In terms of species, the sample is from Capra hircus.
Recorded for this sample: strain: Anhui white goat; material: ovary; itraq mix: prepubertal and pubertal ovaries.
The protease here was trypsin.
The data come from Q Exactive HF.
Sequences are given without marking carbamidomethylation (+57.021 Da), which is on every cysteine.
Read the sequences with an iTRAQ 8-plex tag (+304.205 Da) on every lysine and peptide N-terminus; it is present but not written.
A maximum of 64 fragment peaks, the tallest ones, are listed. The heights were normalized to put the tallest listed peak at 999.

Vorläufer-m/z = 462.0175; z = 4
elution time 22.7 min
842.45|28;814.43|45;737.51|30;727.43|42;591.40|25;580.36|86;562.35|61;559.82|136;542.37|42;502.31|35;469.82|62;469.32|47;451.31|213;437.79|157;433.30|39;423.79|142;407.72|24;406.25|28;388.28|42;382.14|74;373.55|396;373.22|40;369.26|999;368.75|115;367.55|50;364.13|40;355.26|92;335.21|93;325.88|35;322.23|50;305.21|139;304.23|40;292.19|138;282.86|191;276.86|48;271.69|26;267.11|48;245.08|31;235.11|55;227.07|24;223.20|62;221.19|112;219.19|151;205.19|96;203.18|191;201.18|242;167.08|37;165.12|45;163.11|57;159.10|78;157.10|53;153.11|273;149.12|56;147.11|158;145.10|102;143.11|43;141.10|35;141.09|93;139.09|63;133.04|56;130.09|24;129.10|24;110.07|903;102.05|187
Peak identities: 451.31 [y1 +K], 580.36 [y2 +E], 727.43 [y3 +F], 842.45 [y4 +D], 737.51 [b1 +K], 369.26 [b1^2+], 437.79 [b2^2+ +H], 292.19 [b2^3+], 502.31 [b3^2+ +E], 335.21 [b3^3+], 559.82 [b4^2+ +D], 373.55 [b4^3+], 433.30 [y1-H2O], 562.35 [y2-H2O], 227.07 [int(ED-H2O)], 245.08 [int(ED)], 267.11 [int(HE)], 382.14 [int(HED)], 102.05 [imm. E], 110.07 [imm. H], 305.21 [intact tag]
Candidates, best first: {"KHEDFEK": "99%"}
PTMs: only the fixed ones
Intensity explained: 54%
Bonds covered: 6 of 6
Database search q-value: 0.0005
Residues whose order the peaks leave open: none